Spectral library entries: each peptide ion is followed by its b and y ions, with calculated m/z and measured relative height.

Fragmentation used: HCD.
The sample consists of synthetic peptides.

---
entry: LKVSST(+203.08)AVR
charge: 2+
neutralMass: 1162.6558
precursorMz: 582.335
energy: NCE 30
moz: [175.12,242.19,274.19,341.25,345.22,428.29,525.79,649.35,736.38,823.42,922.48]
I: [50,390,10,190,10,10,130,10,60,480,999]
ann: ["y1","b2","y2","b3","y3","b4","y8^2","y4","y5","y6","y7"]

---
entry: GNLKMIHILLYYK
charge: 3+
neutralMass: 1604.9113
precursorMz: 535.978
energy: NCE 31
moz: [147.11,172.07,285.16,310.18,397.72,413.25,454.26,473.24,475.28,510.80,544.29,567.35,586.32,597.34,648.88,657.38,661.39,699.41,717.93,794.43,812.49,949.55,1062.63,1193.68]
I: [529,410,50,440,999,30,450,340,240,410,150,250,390,210,110,350,410,849,300,500,430,140,60,40]
ann: ["y1","b2","b3","y2","b7^2","b4","b8^2","y3","y7^2","b9^2","b5","b10^2","y4","y9^2","b11^2","b6","y10^2","y5","y11^2","b7","y6","y7","y8","y9"]

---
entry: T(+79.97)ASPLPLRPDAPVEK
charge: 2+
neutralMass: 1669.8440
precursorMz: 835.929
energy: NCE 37
moz: [147.11,253.06,276.16,375.22,472.28,543.31,561.32,617.86,666.39,709.90,745.42,755.39,911.49,1024.58,1121.63,1199.58,1234.72,1331.77]
I: [450,60,529,80,420,460,350,40,420,150,50,140,90,70,999,50,140,360]
ann: ["y1","b2","y2","y3","y4","y5","y10^2","y11^2","y12^2","y13^2","y14^2","y7","y8","y9","y10","b11","y11","y12"]

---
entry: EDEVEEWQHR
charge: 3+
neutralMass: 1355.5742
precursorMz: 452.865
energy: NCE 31
moz: [175.12,220.62,245.08,312.18,313.66,374.12,378.18,440.24,442.70,473.19,492.24,556.76,602.23,614.27,626.32,755.36,884.40,983.47]
I: [692,31,338,938,369,46,261,891,753,15,476,77,15,61,999,722,522,61]
ann: ["y1","y3^2","b2","y2","y4^2","b3","y5^2","y3","y6^2","b4","y7^2","y8^2","b5","y9^2","y4","y5","y6","y7"]

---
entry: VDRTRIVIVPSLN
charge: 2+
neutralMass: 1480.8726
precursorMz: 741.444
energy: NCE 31
moz: [246.14,430.23,477.30,526.83,618.87,634.40,675.42,741.45,1052.66]
I: [10,50,20,50,30,60,40,999,10]
ann: ["y2","y4","b8^2","b9^2","b11^2","y11^2","b12^2","y7","b9"]

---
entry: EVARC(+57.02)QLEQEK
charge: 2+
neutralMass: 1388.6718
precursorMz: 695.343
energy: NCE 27
moz: [147.11,229.12,276.16,404.21,456.26,493.74,533.26,545.77,557.77,581.29,616.29,622.29,630.82,646.34,744.35,774.40,857.43,934.43,986.47,1114.53,1161.57,1243.57]
I: [418,23,418,349,93,139,279,46,139,139,46,163,441,139,232,46,465,70,999,604,70,697]
ann: ["y1","b2","y2","y3","b4","b8^2","y4","y8^2","b9^2","y9^2","b5","b10^2","y10^2","y5","b6","y6","b7","y7","b8","b9","y9","b10"]

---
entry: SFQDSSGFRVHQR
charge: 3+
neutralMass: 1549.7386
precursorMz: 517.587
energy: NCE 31
moz: [175.12,235.11,303.18,363.17,440.24,450.25,493.77,537.28,594.80,658.83,732.36]
I: [60,100,20,10,20,40,50,320,529,999,20]
ann: ["y1","b2","y2","b3","y3","y7^2","y8^2","y9^2","y10^2","y11^2","y12^2"]

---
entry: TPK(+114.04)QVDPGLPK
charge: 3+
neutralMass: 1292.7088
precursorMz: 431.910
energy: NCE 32
moz: [147.11,199.11,244.17,256.17,285.16,313.68,357.25,392.20,414.27,441.25,511.32,569.30,626.35,668.37,725.42,783.40,853.48]
I: [100,50,999,330,40,10,60,20,160,80,889,140,70,50,20,40,20]
ann: ["y1","b2","y2","y5^2","b4^2","y6^2","y3","b6^2","y4","b3","y5","b4","y6","b5","y7","b6","y8"]

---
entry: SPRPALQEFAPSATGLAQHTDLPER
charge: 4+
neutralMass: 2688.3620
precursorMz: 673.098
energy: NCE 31
moz: [175.12,185.09,311.69,341.19,375.72,401.21,434.22,440.24,470.24,509.28,513.77,514.30,531.61,533.77,549.29,555.28,590.31,618.82,622.37,629.33,641.33,669.34,704.86,727.38,730.37,748.38,750.43,796.90,812.43,832.42,867.43,879.47,905.96,970.48,995.49,1026.54,1066.53,1088.54,1097.57,1179.61,1193.61,1236.63,1337.68]
I: [145,210,16,64,193,210,48,322,32,129,210,322,354,32,145,48,32,145,258,113,48,226,177,64,177,322,210,999,32,145,210,516,48,16,113,129,177,161,258,32,16,64,32]
ann: ["y1","b2","b6^2","b3","b7^2","y3","y7^2","b8^2","y13^3","b5","b9^2","y4","y15^3","y9^2","b10^2","y16^3","y10^2","y11^2","b6","y5","b12^2","y12^2","y13^2","b14^2","y6","y14^2","b7","y15^2","b16^2","y16^2","y7","b8","y17^2","y18^2","y8","b9","y9","b21^2","b10","y10","b23^2","y11","y12"]

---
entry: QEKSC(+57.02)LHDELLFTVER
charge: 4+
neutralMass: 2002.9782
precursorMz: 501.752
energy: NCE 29
moz: [175.12,202.12,252.64,258.11,304.16,326.18,376.50,386.20,403.23,414.19,442.21,499.72,504.28,564.24,620.78,651.35,677.33,750.86,764.43]
I: [170,40,90,50,290,80,30,10,519,10,10,30,999,300,549,490,300,40,10]
ann: ["y1","y3^2","y4^2","b2","y2","y5^2","b9^3","b3","y3","b10^3","b7^2","b8^2","y4","b9^2","b10^2","y5","b11^2","b12^2","y6"]

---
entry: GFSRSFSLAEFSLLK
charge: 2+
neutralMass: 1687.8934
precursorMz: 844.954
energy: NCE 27
moz: [147.11,260.20,373.28,448.23,460.31,541.77,607.38,615.30,658.82,682.33,715.36,769.36,771.90,807.46,816.44,882.45,920.55,953.48,1007.58,1082.53,1229.59,1241.68,1316.63,1429.71,1542.80]
I: [730,999,337,123,314,370,471,202,618,67,79,45,202,146,56,359,45,359,45,819,258,157,359,685,449]
ann: ["y1","y2","y3","b4","y4","b10^2","y5","b11^2","b12^2","b6","b13^2","b7","b14^2","y7","y14^2","b8","y8","b9","y9","b10","b11","y11","b12","b13","b14"]

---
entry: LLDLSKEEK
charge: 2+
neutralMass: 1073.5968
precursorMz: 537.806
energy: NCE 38
moz: [147.11,227.18,276.16,342.20,367.21,405.20,424.72,481.26,533.29,620.33,733.41,848.44,961.52]
I: [859,240,110,290,70,100,140,240,120,350,240,999,440]
ann: ["y1","b2","y2","b3","y6^2","y3","y7^2","y8^2","y4","y5","y6","y7","y8"]

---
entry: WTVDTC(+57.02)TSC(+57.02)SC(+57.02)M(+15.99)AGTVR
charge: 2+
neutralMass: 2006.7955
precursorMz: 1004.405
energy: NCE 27
moz: [175.12,274.19,288.13,375.24,432.26,502.23,503.29,603.28,650.33,703.27,753.79,763.31,810.36,860.84,864.36,897.39,911.37,951.39,1057.42,1144.45,1245.50,1405.53,1506.58,1621.61]
I: [360,180,509,180,450,509,270,220,190,160,140,140,350,609,60,699,160,50,739,999,829,579,360,410]
ann: ["y1","y2","b2","y3","y4","b4","y5","b5","y6","y12^2","y13^2","b6","y7","y15^2","b7","y8","y16^2","b8","y9","y10","y11","y12","y13","y14"]